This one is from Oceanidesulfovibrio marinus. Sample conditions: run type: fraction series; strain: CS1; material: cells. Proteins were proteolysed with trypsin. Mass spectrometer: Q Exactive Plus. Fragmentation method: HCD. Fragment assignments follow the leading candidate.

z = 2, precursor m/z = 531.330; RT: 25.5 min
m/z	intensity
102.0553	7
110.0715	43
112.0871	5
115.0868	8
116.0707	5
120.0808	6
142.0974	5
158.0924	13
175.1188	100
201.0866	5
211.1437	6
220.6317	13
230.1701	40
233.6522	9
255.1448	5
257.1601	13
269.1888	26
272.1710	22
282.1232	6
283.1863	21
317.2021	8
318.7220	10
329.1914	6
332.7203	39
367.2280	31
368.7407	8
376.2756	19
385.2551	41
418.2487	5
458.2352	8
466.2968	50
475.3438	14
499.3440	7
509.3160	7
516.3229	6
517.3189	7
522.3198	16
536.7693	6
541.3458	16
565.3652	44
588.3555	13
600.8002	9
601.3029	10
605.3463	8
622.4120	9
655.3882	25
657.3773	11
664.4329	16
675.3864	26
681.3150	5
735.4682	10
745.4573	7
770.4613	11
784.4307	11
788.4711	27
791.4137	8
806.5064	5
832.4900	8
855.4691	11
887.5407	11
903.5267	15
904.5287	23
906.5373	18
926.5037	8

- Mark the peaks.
  175.1188 y1, 230.1701 cleaved tag, 788.4711 b6, 675.3864 b5, 522.3198 p-H2O++, 158.0924 y1-NH3, 588.3555 b4, 257.1601 y2-NH3, 770.4613 b6-H2O, 657.3773 b5-H2O, 887.5407 b7, 317.2021 b1, 517.3189 b3, 745.4573 y7, 418.2487 b2, 112.0871 imm(R-NH3)

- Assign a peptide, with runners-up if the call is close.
  (+229.16)-STVASLVR
Estimated probability: 99%
Alternative assignments: none in contention

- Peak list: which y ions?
  y1 and y7.

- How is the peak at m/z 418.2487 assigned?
  Peak at m/z 418.2487, assigned b2: the first 2 residues (ST), charge 1+.